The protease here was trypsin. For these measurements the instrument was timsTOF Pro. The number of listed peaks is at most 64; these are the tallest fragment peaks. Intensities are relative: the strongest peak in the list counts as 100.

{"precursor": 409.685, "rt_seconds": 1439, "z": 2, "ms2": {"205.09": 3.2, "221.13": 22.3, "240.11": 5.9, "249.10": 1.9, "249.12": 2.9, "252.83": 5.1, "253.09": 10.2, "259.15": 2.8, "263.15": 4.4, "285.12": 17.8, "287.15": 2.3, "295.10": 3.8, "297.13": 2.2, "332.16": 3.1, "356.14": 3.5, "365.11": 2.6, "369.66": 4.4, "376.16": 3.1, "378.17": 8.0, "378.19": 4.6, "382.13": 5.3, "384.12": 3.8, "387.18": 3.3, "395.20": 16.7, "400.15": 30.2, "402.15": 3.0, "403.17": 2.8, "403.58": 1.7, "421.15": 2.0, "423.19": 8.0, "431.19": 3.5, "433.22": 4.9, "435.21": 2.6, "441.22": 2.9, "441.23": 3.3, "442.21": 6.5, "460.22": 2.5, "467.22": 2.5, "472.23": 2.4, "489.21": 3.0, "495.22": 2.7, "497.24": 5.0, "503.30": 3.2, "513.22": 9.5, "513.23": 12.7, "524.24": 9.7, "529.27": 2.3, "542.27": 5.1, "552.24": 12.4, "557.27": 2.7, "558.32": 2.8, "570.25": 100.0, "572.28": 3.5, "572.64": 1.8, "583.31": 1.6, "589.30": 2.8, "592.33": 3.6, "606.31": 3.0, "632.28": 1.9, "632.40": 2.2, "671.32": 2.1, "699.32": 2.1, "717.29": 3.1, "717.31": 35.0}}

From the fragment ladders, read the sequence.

The precursor at m/z 409.685 with charge 2+ has a neutral mass of 817.355 Da.

y fragments, read from the C-terminus, starting with one water and one proton (19.018):
y2 285.12: +266.10 = a gap that fits E + H (order open)
y3 400.15: +115.03 = D
y4 513.23: +113.08 = L/I
y5 570.25: +57.02 = G
y6 717.31: +147.06 = F
Gap between the last y ion and the whole peptide (MH+): 101.05 = T

b ladder from the N-terminus, baseline proton = 1.007:
b2 249.12: +248.11 = a gap that fits F + T (order open)
b 671.32: +422.20 = a gap that this step does not resolve
Last b ion to whole peptide (MH+, less water): 129.03 = E

From b 671.32, y 285.12 and the neutral mass: 137.07 = H

So the match is TFGLDHE, and its mass works out to 817.361 Da. The mass differences alone cannot distinguish L from I.

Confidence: almost certain
Fragment ions: a2 at 221.13 | b2 at 249.12 | int DH at 253.09 | y2 at 285.12 | y3-H2O at 382.13 | y3 at 400.15 | y4-H2O at 495.22 | y4 at 513.23 | y5-H2O at 552.24 | y5 at 570.25 | b6 at 671.32 | y6-H2O at 699.32 | y6 at 717.31